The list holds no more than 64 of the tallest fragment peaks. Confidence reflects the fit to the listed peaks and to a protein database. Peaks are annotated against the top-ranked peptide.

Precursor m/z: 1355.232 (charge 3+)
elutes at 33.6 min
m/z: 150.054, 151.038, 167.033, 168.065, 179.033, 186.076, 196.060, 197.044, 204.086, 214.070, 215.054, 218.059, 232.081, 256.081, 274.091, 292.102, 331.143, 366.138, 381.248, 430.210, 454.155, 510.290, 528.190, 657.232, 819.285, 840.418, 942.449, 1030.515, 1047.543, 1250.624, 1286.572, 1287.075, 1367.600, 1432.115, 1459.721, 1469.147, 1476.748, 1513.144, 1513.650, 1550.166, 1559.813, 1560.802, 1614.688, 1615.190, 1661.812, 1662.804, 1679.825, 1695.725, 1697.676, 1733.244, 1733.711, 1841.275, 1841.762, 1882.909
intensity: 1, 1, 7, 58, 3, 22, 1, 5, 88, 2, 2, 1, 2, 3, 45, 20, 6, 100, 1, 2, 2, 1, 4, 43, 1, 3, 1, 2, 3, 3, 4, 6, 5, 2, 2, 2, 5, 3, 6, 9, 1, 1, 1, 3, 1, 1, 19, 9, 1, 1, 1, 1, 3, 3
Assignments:
| m/z | ion |
|---|---|
| 366.14 | ox HexHexNAc |
| 204.09 | ox HexNAc |
| 168.07 | ox HexNAc-2H2O |
| 274.09 | ox NeuAc-H2O |
| 657.23 | ox HexHexNAcNeuAc |
| 186.08 | ox HexNAc-H2O |
| 292.10 | ox NeuAc |
| 1679.83 | Y1 |
| 331.14 | b3 |
| 1476.75 | Y0 |
| 528.19 | ox Hex2HexNAc |
| 1047.54 | y9 |
| 840.42 | Y1(2+) |
| 1882.91 | Y2 |
| 430.21 | b4 |
| 1030.52 | y9-NH3 |
| 510.29 | internal-PVLAE |
| 218.06 | b2 |
| 381.25 | internal-PVLA |
Candidate peptides:
1) C(cam)GLVPVLAENYNK with an N-glycan of about 2587 Da, composition not settled, probable, 90%
Precursor neutral mass: 4062.674 Da

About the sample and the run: Sample conditions: material: plasma. Proteins were subjected to digestion with trypsin. These are HCD spectra.